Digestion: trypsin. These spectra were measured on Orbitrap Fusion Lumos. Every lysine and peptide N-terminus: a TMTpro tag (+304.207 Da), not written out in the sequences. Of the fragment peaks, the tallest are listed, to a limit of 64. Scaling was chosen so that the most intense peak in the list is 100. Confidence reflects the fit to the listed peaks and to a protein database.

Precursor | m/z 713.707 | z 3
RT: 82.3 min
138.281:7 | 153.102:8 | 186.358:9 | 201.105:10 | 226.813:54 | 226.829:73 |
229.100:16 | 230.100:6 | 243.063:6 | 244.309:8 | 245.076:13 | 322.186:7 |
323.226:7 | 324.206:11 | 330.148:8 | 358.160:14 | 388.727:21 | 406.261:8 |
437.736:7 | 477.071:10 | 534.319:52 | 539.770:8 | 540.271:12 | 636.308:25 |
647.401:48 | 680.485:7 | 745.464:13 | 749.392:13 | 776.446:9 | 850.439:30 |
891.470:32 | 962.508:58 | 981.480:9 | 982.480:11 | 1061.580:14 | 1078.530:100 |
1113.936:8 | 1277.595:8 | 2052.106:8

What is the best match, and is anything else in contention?
TQLQ[Deamidated]DAVPMTLGQEFR
P(correct): 0.99

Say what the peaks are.
201.105: PM-CO internal; 229.100: PM internal; 245.076: Q[Deamidated]D internal; 322.186: y2; 330.148: PMT internal; 358.160: LQ[Deamidated]D internal; 406.261: b1; 534.319: b2; 539.770: y9++; 636.308: y5; 647.401: b3; 749.392: y6; 776.446: b4; 850.439: y7; 891.470: b5; 962.508: b6; 981.480: y8; 1061.580: b7; 1078.530: y9

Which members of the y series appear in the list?
y2, y5, y6, y7, y8 and y9.

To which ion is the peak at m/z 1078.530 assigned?
m/z 1078.530 is identified as y9, representing the last 9 residues (PMTLGQEFR), charge 1+.

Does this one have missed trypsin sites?
Zero missed sites.